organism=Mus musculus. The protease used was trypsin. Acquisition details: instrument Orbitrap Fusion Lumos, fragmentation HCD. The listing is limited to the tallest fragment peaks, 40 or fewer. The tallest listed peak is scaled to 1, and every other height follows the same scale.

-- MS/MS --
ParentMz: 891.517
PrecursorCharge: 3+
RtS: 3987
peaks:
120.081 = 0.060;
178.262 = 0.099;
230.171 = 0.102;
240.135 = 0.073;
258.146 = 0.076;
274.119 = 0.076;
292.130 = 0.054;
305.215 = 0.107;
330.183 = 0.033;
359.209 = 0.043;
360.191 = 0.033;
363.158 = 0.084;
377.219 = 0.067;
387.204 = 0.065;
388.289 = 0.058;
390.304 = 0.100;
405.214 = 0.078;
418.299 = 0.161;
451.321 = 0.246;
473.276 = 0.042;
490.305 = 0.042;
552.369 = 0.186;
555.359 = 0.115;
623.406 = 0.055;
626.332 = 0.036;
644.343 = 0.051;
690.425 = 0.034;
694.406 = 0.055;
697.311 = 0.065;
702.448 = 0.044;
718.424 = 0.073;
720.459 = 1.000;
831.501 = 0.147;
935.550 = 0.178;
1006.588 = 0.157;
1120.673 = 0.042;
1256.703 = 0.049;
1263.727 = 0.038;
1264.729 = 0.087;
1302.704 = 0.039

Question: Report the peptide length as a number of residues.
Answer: Its length is 14 residues.

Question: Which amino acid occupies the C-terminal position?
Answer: Lysine [K].

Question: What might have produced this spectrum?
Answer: (+304.21)-IHYLLNEDIMK(+304.21)NEK(+304.21)
ID confidence: almost certain, 99%

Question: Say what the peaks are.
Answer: y1 451.32; y3 694.41; b1 418.30; b2 555.36; b3 718.42; b4 831.50; b8 1302.70; a1 390.30; a3 690.43; intact tag 305.22

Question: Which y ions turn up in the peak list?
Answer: y1 and y3.

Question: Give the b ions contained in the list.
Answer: b1, b2, b3, b4 and b8.

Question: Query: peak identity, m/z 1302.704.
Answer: The identity of the m/z 1302.704 peak is b8: the first 8 residues (IHYLLNED), charge 1+.

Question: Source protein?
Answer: Pregnancy zone protein (Pzp, Q61838), residues 477 to 490.